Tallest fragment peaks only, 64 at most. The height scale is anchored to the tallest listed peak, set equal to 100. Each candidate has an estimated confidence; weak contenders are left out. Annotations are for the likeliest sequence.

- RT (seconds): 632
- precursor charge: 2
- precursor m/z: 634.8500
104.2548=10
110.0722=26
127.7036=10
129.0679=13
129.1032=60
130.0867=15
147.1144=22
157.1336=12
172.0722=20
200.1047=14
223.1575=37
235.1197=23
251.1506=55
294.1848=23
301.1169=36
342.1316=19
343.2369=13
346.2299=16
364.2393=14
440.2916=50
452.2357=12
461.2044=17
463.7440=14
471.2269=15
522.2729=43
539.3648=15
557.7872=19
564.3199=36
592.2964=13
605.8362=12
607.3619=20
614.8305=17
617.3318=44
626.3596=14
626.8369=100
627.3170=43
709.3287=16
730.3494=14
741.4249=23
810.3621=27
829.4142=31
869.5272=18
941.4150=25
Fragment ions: y1 +K = 147.1144, y3 +PV = 343.2369, y4 +P = 440.2916, y5 +V = 539.3648, y7 +SD = 741.4249, y8 +K = 869.5272, b2 +GN = 172.0722, b3 +E = 301.1169, b7 = 730.3494, b8 +V = 829.4142, b9++ +P = 463.7440, y1-H2O = 129.1032, y1-NH3 = 130.0867, internal VPP = 294.1848
Potential peptides:
1. GNEVKSDVPPVK - 99%
PTMs: none; Molecular formula: C55H93N15O19; Share of listed intensity explained: 33%; Source protein: Rhodanese-related sulfurtransferase (SAMN02745219_00175, A0A1M6AJZ1); Observed mass: 1267.685 Da; Residues the ladder does not order: G1-N2, S6-D7, P10-V11

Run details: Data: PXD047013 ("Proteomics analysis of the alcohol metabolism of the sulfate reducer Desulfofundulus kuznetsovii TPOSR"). This one is from Desulfofundulus sp. TPOSR. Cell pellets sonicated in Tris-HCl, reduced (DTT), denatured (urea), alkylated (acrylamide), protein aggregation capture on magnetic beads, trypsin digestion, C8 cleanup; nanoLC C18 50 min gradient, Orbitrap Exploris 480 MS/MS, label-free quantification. Digestion protease: trypsin. Peptides were fragmented with HCD and the spectra were recorded on Orbitrap Exploris 480.